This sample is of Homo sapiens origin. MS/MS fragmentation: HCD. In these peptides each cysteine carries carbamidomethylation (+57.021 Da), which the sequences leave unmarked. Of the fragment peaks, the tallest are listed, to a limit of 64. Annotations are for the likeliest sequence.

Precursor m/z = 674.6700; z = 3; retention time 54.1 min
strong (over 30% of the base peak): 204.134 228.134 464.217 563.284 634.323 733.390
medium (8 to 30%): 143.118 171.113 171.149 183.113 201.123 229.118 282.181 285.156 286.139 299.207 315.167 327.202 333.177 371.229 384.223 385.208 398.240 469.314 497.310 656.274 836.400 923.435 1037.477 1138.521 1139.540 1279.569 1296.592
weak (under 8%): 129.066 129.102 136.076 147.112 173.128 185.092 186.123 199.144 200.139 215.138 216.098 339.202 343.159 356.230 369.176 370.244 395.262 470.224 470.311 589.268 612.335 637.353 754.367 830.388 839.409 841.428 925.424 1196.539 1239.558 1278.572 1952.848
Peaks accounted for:
147.112	y1
204.134	y2
333.177	y3
464.217	y4
563.284	y5
634.323	y6
733.390	y7
1296.592	y12
171.113	b2
327.202	b4
129.102	y1-18
186.123	y2-18
315.167	y3-18
589.268	y11-18(2+)
1278.572	y12-18
1279.569	y12-17
143.118	a2
299.207	a4
286.139	internal GID
385.208	internal VGID
First choice: AVVGIDLGTTNSCVAVMEGK via the M+1 peak (0.80); or AVVGIDLGTTN[+0.9840]SCVAVMEGK (0.10)
Deamidation and a 13C precursor both add about 1 Da.
Protein: Stress-70 protein, mitochondrial (HSPA9, P38646)
Species: Homo sapiens
Neutral mass: 2020.988 Da (M+1 peak)